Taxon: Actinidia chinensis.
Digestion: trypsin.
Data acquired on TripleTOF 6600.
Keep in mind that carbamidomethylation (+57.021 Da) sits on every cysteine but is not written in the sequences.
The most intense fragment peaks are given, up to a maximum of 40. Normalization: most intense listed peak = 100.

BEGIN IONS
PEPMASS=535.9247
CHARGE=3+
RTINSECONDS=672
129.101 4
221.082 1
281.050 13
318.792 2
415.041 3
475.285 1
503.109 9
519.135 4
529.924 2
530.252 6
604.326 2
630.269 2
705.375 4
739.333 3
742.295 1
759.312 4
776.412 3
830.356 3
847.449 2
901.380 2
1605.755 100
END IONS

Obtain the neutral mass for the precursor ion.
Mass (neutral) 1604.752 Da, computed as (m/z − 1.00728) × 3.

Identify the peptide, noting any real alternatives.
KEGEEGEAATEEAKK
Assignment confidence: 99%
Not ruled out: -

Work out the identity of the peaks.
129.101 is y(1)-H2O | 475.285 is y(4) | 529.924 is prec-H2O^3+ | 530.252 is prec-NH3^3+ | 604.326 is y(5) | 630.269 is b(6) | 705.375 is y(6) | 739.333 is y(14)^2+ | 759.312 is b(7) | 776.412 is y(7) | 830.356 is b(8) | 847.449 is y(8) | 901.380 is b(9) | 1605.755 is prec